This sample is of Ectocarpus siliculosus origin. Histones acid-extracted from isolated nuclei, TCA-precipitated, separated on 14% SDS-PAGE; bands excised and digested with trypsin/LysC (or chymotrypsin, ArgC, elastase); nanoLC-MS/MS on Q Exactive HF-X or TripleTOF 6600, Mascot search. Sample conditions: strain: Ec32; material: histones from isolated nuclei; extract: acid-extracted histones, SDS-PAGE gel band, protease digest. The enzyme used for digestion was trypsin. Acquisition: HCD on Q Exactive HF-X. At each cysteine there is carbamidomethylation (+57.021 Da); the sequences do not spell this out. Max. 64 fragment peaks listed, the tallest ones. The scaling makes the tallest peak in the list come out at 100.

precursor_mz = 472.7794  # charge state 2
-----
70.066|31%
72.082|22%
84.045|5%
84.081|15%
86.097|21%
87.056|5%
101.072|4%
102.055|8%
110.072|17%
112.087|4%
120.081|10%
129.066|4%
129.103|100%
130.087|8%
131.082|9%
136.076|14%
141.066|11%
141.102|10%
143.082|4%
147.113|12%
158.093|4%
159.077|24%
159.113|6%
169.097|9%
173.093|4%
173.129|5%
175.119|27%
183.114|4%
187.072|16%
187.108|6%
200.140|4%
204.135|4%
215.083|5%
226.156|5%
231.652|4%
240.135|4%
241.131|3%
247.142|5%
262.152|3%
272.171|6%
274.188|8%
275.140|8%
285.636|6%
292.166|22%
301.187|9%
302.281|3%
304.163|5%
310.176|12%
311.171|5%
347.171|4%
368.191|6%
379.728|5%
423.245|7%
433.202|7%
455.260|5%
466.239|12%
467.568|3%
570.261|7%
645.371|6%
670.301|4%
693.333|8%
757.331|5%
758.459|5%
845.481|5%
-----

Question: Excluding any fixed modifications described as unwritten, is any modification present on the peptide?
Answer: Modifications to report: none.

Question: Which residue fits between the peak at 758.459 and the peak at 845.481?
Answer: The difference is 87.022, which corresponds to serine (S), residue mass 87.032.

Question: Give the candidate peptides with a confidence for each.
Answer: VSIARPSSK
Match confidence: 98%

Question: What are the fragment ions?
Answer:
70.066 → Imm-P
72.082 → Imm-V
84.081 → Imm-K-NH3
86.097 → Imm-L/I
112.087 → Imm-R-NH3
129.103 → y1-H2O
130.087 → y1-NH3
147.113 → y1
159.113 → a2
169.097 → b2-H2O
187.108 → b2
379.728 → y7 2+
423.245 → y8 2+
645.371 → y6
758.459 → y7
845.481 → y8